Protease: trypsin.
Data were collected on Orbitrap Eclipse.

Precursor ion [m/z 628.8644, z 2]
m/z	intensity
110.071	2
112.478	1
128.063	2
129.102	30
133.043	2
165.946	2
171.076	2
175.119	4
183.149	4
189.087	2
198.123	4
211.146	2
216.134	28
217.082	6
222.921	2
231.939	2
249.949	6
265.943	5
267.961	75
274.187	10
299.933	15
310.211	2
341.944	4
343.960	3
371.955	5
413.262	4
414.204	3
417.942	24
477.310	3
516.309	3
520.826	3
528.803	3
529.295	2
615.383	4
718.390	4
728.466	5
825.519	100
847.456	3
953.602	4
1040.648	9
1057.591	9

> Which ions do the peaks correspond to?
mz,ion
175.119,y1
274.187,y2
516.309,y4
615.383,y5
728.466,y6
825.519,y7
413.262,y7++
477.310,y8++
1040.648,y9
520.826,y9++
217.082,b2
189.087,a2
310.211,internal PLV

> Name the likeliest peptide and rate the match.
SESKPLVLEVR
Confidence: 99%
Also possible: nothing close

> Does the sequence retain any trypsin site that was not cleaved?
No.

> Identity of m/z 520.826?
m/z 520.826 is assigned as y9++, that is, the last 9 residues (SKPLVLEVR), charge 2+.